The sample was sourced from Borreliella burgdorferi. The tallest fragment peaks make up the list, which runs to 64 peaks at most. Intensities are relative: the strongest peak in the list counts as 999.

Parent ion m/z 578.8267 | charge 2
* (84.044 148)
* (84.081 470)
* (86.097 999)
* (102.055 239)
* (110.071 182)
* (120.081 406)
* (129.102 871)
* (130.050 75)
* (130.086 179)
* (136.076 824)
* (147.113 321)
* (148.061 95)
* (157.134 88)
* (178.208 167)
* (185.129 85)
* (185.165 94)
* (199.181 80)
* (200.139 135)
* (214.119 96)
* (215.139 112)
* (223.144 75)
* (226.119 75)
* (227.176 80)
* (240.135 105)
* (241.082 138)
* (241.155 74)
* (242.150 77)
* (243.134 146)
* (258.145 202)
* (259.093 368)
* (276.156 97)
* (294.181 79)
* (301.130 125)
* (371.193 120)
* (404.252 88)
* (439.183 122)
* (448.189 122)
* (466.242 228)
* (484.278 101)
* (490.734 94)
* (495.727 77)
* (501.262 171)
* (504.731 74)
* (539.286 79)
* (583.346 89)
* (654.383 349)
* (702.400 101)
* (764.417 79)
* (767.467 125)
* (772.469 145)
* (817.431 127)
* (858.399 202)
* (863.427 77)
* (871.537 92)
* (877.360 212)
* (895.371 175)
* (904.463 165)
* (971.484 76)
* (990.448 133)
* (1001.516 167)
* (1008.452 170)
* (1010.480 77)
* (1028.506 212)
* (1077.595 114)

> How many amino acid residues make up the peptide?
10 residues in total.

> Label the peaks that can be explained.
84.044 is E-18 immonium, 84.081 is K-17 immonium, 86.097 is L/I immonium, 102.055 is E immonium, 130.050 is y1-18, 148.061 is y1, 242.150 is b2, 259.093 is y2-18, 371.193 is b3, 484.278 is b4, 583.346 is b5, 654.383 is b6, 767.467 is b7

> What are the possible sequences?
[+42.0106]-AKEIVAIIEE
Assignment confidence: almost certain, 99%

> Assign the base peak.
Identity of m/z 86.097: L/I immonium - the immonium ion of leucine or isoleucine.

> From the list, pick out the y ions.
y1.

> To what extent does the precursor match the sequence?
The calculated m/z is 578.8266, so the error is +0.1 ppm.

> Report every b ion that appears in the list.
b2, b3, b4, b5, b6 and b7.